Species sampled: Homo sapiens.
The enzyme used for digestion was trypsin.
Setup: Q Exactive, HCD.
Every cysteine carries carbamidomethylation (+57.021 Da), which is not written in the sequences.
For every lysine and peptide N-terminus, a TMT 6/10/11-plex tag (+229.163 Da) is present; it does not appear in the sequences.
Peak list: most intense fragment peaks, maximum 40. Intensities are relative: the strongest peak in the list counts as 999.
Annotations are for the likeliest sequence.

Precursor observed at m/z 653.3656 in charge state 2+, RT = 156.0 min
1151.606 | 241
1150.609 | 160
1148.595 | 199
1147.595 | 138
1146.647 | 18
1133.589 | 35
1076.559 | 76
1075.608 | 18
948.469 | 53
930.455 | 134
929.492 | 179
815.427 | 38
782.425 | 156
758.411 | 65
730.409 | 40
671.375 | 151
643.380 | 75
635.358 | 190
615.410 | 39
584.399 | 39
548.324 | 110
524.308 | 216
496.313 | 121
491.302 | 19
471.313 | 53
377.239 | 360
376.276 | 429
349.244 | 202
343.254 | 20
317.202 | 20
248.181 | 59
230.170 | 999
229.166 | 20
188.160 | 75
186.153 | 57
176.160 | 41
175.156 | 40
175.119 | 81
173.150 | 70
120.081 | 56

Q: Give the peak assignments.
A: y1 +K = 376.276, y2 +D = 491.302, y3 +G = 548.324, y4 +S = 635.358, y5 +F = 782.425, y6 +F = 929.492, b1 +F = 377.239, b2 +F = 524.308, b3 +F = 671.375, b4 +S = 758.411, b5 +G = 815.427, b6 +D = 930.455, a1 = 349.244, a2 = 496.313, a3 = 643.380, a4 = 730.409, imm. F = 120.081, cleaved tag = 230.170

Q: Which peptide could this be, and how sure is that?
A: FFFSGDK
Match confidence: near certain, 99%

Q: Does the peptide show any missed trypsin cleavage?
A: Count: 0.

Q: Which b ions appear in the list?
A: b1, b2, b3, b4, b5 and b6.

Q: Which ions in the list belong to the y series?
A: y1, y2, y3, y4, y5 and y6.